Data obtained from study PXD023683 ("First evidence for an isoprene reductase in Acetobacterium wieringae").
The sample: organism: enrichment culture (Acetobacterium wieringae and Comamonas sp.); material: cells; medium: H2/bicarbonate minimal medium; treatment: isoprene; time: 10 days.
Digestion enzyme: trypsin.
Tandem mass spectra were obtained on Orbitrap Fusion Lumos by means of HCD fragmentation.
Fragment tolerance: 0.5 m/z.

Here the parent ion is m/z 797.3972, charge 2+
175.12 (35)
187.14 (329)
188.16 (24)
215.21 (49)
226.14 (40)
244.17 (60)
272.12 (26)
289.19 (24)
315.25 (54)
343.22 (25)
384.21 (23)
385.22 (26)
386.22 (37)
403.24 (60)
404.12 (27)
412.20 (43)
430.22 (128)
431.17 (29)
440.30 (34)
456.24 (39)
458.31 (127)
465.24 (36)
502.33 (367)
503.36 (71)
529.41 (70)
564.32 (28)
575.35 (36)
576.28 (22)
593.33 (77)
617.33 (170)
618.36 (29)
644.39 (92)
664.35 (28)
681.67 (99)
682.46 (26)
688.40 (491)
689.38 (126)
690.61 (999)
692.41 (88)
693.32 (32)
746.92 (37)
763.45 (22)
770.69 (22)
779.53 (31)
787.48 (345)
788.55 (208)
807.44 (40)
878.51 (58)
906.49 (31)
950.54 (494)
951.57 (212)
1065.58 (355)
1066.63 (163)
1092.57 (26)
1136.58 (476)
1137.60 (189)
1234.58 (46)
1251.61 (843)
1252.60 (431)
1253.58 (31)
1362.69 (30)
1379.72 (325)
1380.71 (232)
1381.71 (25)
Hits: {"TIKDADYVADVNNR": "high"}
Modified residues: none
Formula: C67H108N20O25
Mass error: +0.2 ppm
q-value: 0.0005
Residues the ladder does not order: none
Explained peaks: 175.12 is y1, 187.14 is a2, 215.21 is b2, 272.12 is y2-NH3, 289.19 is y2, 315.25 is a3, 343.22 is b3, 386.22 is y3-NH3, 403.24 is y3, 430.22 is a4, 440.30 is b4-H2O, 458.31 is b4, 502.33 is y4, 503.36 is y4+i, 529.41 is b5, 617.33 is y5, 618.36 is y5+i, 644.39 is b6, 681.67 is y12-H2O²⁺, 688.40 is y6, 689.38 is y6+i, 690.61 is y12²⁺, 746.92 is y13²⁺, 779.53 is a7, 787.48 is y7, 807.44 is b7, 878.51 is a8, 906.49 is b8, 950.54 is y8, 951.57 is y8+i, 1065.58 is y9, 1066.63 is y9+i, 1092.57 is b10, 1136.58 is y10, 1137.60 is y10+i, 1234.58 is y11-NH3, 1251.61 is y11, 1252.60 is y11+i, 1362.69 is y12-NH3, 1379.72 is y12, 1380.71 is y12+i